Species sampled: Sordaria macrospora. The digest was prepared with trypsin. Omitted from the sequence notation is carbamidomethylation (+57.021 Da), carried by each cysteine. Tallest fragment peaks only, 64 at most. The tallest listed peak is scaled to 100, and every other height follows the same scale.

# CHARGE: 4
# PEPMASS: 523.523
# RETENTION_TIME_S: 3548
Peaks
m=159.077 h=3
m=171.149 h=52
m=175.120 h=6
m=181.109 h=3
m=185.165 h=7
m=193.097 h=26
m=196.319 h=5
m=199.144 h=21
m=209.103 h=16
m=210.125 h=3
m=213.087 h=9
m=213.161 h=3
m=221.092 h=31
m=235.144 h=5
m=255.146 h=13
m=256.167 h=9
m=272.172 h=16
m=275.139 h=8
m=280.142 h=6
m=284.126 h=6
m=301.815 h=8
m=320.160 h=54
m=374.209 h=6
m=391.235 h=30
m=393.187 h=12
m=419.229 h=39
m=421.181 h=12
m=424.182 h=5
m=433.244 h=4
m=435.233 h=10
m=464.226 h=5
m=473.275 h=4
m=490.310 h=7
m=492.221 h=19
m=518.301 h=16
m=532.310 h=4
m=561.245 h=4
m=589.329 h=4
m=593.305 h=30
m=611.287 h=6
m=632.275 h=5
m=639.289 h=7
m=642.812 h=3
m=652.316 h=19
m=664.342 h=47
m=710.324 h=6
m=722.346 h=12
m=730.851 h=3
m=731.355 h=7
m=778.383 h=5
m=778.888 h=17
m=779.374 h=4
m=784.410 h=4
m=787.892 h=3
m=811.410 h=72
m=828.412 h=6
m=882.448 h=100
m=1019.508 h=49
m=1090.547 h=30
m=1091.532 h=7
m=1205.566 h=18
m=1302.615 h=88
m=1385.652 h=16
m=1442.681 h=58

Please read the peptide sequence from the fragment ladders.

The precursor appears at m/z 523.523 with charge 4+; its neutral mass is 2090.063 Da.

y series, read from the C-terminus, beginning at water plus a proton (19.018):
y1 175.120: +156.102 = R
y2 272.172: +97.052 = P
y3 435.233: +163.061 = Y
y5 593.305: +158.072 = possibly A + S, or G + T
y6 664.342: +71.037 = A
y7 811.410: +147.068 = F
y8 882.448: +71.038 = A
y9 1019.508: +137.060 = H
y10 1090.547: +71.039 = A
y11 1205.566: +115.019 = D
y12 1302.615: +97.049 = P
Last y ion to whole peptide (MH+): 788.46 = an unresolved gap

b series, N-terminal end first, starting from the mass of a proton (1.007):
b2 199.144: +198.137 = a gap consistent with V + V
b3 256.167: +57.023 = G
b4 419.229: +163.062 = Y
b5 518.301: +99.072 = V

Given the precursor mass, the b ion at 518.301 and the y ion at 1302.615 break bonds that are 271.16 apart: an unresolved gap

That gives <198.137>GYV<271.16>PDAHAFA<158.072>YPR; these steps do not settle the rest.

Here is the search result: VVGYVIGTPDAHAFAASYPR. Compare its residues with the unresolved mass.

VV weighs 198.137, for the gap of 198.137.
IGT weighs 271.153, for the gap of 271.16.
AS weighs 158.069, for the gap of 158.072.
Peptide mass: 2090.059 Da (calculated).

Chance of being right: 0.99
Assigned peaks: 175.120 = y1 +R; 272.172 = y2 +P; 435.233 = y3 +Y; 593.305 = y5 +AS; 664.342 = y6 +A; 811.410 = y7 +F; 882.448 = y8 +A; 1019.508 = y9 +H; 1090.547 = y10 +A; 1205.566 = y11 +D; 1302.615 = y12 +P; 730.851 = y14^2 +GT; 199.144 = b2 +VV; 256.167 = b3 +G; 419.229 = b4 +Y; 518.301 = b5 +V; 255.146 = y2-NH3; 642.812 = y12-H2O^2; 1385.652 = y13-H2O; 1442.681 = y14-H2O; 722.346 = y14-NH3^2; 778.383 = y15-H2O^2; 778.888 = y15-NH3^2; 828.412 = y16-NH3^2; 171.149 = a2; 391.235 = a4; 159.077 = int(GT); 181.109 = int(AH-CO); 185.165 = int(VI-CO); 193.097 = int(GY-CO); 209.103 = int(AH); 213.087 = int(PD); 213.161 = int(VI); 221.092 = int(GY); 280.142 = int(AHA); 284.126 = int(PDA); 320.160 = int(VGY); 421.181 = int(PDAH); 433.244 = int(GYVI); 492.221 = int(PDAHA); 639.289 = int(PDAHAF)